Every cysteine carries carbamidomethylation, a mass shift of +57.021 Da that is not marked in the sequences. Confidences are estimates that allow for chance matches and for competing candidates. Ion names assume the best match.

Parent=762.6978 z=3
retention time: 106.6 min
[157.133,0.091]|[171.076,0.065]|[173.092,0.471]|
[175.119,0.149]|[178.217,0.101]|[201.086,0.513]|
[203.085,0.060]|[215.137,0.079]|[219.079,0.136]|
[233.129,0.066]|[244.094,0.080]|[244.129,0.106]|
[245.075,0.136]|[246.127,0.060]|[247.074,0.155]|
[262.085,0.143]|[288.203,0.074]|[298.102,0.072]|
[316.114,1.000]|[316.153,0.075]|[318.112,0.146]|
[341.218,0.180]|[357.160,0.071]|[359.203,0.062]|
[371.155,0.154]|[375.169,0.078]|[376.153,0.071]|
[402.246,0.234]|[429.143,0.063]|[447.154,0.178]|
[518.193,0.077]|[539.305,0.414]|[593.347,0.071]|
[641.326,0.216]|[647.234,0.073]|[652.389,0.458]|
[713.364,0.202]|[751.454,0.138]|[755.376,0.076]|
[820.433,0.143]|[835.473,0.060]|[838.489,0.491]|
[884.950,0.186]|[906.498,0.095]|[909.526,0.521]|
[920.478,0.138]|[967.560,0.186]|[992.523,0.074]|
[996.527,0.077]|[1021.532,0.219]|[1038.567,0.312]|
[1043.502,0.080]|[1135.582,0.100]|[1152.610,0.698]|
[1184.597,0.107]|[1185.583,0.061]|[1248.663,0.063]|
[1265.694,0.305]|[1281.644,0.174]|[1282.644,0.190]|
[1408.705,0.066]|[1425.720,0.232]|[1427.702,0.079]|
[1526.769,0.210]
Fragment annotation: y1 +R 175.119; y2 +L 288.203; y3 +N 402.246; y4 +H 539.305; y5 +L 652.389; y6 +V 751.454; y7 +S 838.489; y8 +A 909.526; y9 +E 1038.567; y10 +N 1152.610; y11 +L 1265.694; y12 +C 1425.720; y12²⁺ 713.364; y13 +T 1526.769; y14²⁺ +L 820.433; y15²⁺ +E 884.950; y16²⁺ +A 920.478; y18²⁺ +DM 1043.502; b2 +AE 201.086; b3 +D 316.114; b4 +M 447.154; b5 +A 518.193; b6 +E 647.234; y9-NH3 1021.532; y10-NH3 1135.582; y11-NH3 1248.663; y12-NH3 1408.705; y13-NH3²⁺ 755.376; b3-H2O 298.102; b4-H2O 429.143; a2 173.092; int. MA 203.085; int. LT 215.137; int. DM-CO 219.079; int. NE 244.094; int. ED 245.075; int. DM 247.074; int. TC 262.085; int. DMA 318.112; int. LTC-H2O 357.160; int. LTC 375.169
Match: AEDMAELTCLNEASVLHNLR (prob. 0.99)
Elemental formula: C94H156N28O34S2 | Error: -2.8 ppm | Share of listed intensity explained: 79% | Bonds covered: 18 of 19 | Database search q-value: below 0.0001 | Protein match: Myosin-14 (MYH14, Q7Z406) | Location: 107-126

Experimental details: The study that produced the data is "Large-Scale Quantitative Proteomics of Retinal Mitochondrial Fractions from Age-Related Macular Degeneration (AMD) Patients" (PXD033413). The analysed material came from Homo sapiens. Experimental condition: material: retinal pigment epithelium, organelle-enriched fraction; clinical group: no AMD (Minnesota Grading System stage 1). The digestion used trypsin. The measurements were made on Orbitrap Fusion Lumos.